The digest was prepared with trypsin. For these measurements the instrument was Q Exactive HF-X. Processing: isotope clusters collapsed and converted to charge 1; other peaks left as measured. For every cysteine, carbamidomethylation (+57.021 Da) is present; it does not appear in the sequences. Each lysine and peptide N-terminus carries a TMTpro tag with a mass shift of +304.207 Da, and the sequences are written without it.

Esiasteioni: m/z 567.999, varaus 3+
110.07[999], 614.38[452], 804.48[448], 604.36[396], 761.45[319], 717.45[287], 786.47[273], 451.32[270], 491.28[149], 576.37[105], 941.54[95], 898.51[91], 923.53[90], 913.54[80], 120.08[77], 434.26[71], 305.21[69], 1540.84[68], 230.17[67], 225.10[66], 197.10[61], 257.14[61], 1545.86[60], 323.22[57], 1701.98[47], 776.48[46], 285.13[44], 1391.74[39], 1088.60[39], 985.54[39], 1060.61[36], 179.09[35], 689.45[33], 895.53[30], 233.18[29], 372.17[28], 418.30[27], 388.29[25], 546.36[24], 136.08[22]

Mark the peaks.
451.32: y1 +K
614.38: y2 +Y
761.45: y3 +F
898.51: y4 +H
985.54: y5 +S
434.26: b1 +E
491.28: b2 +G
604.36: b3 +L
717.45: b4 +L
804.48: b5 +S
941.54: b6 +H
1088.60: b7 +F
786.47: b5-H2O
923.53: b6-H2O
576.37: a3
689.45: a4
776.48: a5
913.54: a6
1060.61: a7
1701.98: prec
197.10: SH-CO internal
225.10: SH internal
257.14: HF-CO internal
285.13: HF internal
372.17: SHF internal
110.07: imm. H
120.08: imm. F
136.08: imm. Y
305.21: intact tag

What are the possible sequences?
EGLLSHFYK
Chance of being right: 0.99
Could also be: none

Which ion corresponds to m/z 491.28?
The ion b2 gives the peak at m/z 491.28; it corresponds to the first 2 residues (EG), charge 1+.

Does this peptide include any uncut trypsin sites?
Zero missed sites.

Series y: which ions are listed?
y1, y2, y3, y4 and y5.